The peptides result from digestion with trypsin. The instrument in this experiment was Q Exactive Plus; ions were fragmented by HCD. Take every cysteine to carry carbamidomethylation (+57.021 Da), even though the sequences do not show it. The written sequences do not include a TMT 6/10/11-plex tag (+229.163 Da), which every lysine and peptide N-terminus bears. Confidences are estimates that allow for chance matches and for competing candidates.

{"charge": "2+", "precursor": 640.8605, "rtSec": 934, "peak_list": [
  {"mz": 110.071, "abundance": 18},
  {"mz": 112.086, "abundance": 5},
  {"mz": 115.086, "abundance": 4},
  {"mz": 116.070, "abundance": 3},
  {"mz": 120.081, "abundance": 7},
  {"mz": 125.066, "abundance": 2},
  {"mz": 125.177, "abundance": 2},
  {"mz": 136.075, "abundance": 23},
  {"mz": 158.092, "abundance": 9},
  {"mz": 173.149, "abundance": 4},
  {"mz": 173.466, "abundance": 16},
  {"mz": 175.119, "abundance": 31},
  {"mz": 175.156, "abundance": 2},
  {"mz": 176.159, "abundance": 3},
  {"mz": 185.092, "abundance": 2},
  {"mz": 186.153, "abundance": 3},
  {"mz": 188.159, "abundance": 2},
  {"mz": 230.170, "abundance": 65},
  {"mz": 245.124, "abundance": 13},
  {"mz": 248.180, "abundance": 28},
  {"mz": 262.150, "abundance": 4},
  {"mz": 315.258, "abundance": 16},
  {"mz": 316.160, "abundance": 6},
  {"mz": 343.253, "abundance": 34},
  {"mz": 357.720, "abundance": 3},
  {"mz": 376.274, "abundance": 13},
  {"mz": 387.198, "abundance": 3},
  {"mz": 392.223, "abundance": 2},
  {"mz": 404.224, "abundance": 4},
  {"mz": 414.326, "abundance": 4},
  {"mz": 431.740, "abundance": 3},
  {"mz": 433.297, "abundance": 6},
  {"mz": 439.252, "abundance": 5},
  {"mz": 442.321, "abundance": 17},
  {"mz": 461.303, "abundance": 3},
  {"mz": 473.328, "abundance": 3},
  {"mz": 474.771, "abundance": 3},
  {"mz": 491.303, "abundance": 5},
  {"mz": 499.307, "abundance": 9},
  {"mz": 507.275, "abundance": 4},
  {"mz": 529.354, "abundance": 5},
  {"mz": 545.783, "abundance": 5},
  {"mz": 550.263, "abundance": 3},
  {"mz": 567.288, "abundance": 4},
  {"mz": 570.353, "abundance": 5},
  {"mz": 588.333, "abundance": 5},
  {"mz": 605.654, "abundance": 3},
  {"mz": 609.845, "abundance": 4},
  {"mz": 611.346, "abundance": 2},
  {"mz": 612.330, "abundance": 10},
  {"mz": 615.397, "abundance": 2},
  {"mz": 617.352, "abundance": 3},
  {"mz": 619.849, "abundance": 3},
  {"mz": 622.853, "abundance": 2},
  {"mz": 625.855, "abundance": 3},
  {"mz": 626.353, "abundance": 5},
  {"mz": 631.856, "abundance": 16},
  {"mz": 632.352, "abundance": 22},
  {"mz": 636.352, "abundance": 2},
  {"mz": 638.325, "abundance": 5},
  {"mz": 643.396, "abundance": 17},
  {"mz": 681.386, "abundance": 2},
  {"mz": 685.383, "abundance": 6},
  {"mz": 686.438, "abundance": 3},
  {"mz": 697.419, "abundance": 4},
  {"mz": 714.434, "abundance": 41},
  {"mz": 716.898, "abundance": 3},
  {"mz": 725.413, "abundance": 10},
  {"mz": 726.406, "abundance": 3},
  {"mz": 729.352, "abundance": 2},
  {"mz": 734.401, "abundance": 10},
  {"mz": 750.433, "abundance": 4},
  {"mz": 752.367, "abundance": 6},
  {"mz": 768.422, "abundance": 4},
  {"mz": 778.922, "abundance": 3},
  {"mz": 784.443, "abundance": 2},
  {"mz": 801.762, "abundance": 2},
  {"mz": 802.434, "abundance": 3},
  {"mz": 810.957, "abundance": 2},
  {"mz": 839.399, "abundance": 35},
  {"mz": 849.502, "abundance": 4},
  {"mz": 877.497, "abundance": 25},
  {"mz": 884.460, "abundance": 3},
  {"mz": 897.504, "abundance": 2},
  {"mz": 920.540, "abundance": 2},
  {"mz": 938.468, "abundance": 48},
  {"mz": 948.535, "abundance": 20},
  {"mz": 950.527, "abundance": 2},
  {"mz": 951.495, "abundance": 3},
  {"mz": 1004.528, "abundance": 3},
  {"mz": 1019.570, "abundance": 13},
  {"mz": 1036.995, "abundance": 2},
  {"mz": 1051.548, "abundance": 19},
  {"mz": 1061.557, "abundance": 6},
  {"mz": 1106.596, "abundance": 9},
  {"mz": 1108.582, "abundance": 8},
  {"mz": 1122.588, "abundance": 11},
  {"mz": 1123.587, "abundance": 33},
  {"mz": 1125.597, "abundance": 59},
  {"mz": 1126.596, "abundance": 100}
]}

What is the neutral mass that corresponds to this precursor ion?
A neutral mass of 1279.706 Da follows from (m/z − 1.00728) × 2.

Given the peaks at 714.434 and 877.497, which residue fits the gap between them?
The gap equals 163.063 and corresponds to tyrosine (Y), which has a residue mass of 163.063.

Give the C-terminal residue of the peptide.
R (arginine).

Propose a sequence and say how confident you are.
LVSNAYAASR [0.99]

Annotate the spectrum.
112.086 = immonium R-NH3, 136.075 = immonium Y, 158.092 = y1-NH3, 175.119 = y1, 230.170 = whole tag, 245.124 = y2-NH3, 262.150 = y2, 315.258 = a1, 316.160 = y3-NH3, 343.253 = b1, 387.198 = y4-NH3, 404.224 = y4, 414.326 = a2, 442.321 = b2, 529.354 = b3, 550.263 = y5-NH3, 567.288 = y5, 615.397 = a4, 631.856 = parent-H2O 2+, 632.352 = parent-NH3 2+, 638.325 = y6, 643.396 = b4, 686.438 = a5, 714.434 = b5, 752.367 = y7, 839.399 = y8, 849.502 = a6, 877.497 = b6, 920.540 = a7, 938.468 = y9, 948.535 = b7, 1019.570 = b8, 1106.596 = b9

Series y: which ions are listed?
y1, y2, y4, y5, y6, y7, y8 and y9.

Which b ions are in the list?
b1, b2, b3, b4, b5, b6, b7, b8 and b9.